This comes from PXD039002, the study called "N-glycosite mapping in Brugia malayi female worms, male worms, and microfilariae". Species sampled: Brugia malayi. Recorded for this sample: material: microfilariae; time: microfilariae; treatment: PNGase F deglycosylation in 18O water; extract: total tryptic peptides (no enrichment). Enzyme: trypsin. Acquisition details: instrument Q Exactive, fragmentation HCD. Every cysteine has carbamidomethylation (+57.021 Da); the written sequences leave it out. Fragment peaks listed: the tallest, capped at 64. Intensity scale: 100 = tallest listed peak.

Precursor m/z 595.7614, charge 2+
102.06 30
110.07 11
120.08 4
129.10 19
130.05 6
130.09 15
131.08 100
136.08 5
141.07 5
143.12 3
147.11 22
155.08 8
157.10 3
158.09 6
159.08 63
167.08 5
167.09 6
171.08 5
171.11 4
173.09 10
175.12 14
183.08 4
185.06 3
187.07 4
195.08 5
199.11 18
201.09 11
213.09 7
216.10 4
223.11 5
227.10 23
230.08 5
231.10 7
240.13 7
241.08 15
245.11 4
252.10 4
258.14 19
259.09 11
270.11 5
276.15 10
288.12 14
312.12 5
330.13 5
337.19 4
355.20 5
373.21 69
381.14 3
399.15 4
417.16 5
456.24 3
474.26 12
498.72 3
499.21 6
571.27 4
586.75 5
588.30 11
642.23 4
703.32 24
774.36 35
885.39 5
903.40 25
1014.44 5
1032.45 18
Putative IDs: {"SAEEADNTPEK": "99%"}
Molecular formula: C47H75N13O23; Theoretical neutral mass: 1189.5099 Da; Matched intensity: 83%; Cleavages seen: 9 of 10; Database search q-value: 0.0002; Neutral mass: 1189.508 Da; Residues the ladder does not order: S1-A2
Annotation: imm E 102.06 | y(1)-18 129.10 | y(1)-17 130.09 | a(2) 131.08 | b(2)-18 141.07 | y(1) 147.11 | b(2) 159.08 | int(TP-28) 171.11 | int(AE-28) 173.09 | int(AE-18) 183.08 | int(AD) 187.07 | int(TP) 199.11 | int(AE) 201.09 | int(NT) 216.10 | int(PE) 227.10 | int(DN) 230.08 | int(EE-28) 231.10 | int(EE-18) 241.08 | y(2)-18 258.14 | int(EE) 259.09 | b(3)-18 270.11 | y(2) 276.15 | b(3) 288.12 | int(AEE-18) 312.12 | int(AEE) 330.13 | y(3)-18 355.20 | y(3) 373.21 | b(4)-18 399.15 | b(4) 417.16 | y(4)-18 456.24 | y(4) 474.26 | y(5)-17 571.27 | parent-18^2 586.75 | y(5) 588.30 | y(6) 703.32 | y(7) 774.36 | y(8)-18 885.39 | y(8) 903.40 | y(9)-18 1014.44 | y(9) 1032.45